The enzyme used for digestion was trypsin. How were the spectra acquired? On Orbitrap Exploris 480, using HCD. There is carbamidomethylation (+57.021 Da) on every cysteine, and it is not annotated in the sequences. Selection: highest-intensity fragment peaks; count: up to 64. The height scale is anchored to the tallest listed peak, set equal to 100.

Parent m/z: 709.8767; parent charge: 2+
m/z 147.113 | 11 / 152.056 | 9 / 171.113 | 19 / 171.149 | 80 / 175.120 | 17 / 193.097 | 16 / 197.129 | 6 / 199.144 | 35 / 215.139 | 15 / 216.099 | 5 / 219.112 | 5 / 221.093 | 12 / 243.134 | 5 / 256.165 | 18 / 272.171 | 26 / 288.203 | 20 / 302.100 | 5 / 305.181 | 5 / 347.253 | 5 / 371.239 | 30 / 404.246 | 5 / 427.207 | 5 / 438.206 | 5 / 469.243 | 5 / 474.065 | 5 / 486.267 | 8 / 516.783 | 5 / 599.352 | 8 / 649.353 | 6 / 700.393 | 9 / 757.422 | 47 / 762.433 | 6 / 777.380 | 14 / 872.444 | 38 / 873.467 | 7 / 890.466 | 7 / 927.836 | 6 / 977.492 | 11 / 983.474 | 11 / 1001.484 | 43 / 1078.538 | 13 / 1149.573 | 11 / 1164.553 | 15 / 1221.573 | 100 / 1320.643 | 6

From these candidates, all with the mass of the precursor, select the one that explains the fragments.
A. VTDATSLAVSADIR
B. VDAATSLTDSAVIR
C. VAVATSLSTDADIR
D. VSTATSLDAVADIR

C

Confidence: 0.99
Explained peaks:
y8-18: 872.444
y2: 288.203
b2: 171.113
y1: 175.120
y7: 777.380
y10: 1078.538
y11: 1149.573
y9: 977.492
y8: 890.466
internal DAD: 302.100
Further peaks fit a co-eluting peptide: VVGYEDGTLDVPR, 2+, precursor 710.36. Ions: b2 199.144, b3 256.165, y2 272.171, y3 371.239, y4 486.267, y5 599.352, y7 757.422, y10 1164.553, y11 1221.573, y12 1320.643